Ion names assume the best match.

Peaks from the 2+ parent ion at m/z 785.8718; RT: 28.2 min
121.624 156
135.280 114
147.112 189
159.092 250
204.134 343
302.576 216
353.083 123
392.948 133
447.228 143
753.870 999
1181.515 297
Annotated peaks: 147.11 y1 +K, 204.13 y2 +G, 447.23 y4 +GW, 1181.52 b11, 753.87 precursor-64(2+), 159.09 imm. W
Call: SGTLREM[Oxidation]TMTGWGK
How sure: tentative
Alternatives: SGTLREMTM[Oxidation]TGWGK (tentative)
The doubt is over which residue is modified.
Protein match: Nephrocystin 3-like N-terminal domain-containing protein (ASPBRDRAFT_162737, A0A1L9U5M6)
Location: 812-825
Neutral mass: 1569.729 Da

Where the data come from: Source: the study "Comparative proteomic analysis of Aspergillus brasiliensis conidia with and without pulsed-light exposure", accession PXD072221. Organism: Aspergillus brasiliensis CBS 101740. Conditions of this sample: strain: CBS 101740; material: conidia; treatment: untreated control; dose: 0 J/cm2. Proteins were digested with trypsin. Mass spectrometer used: Q Exactive HF.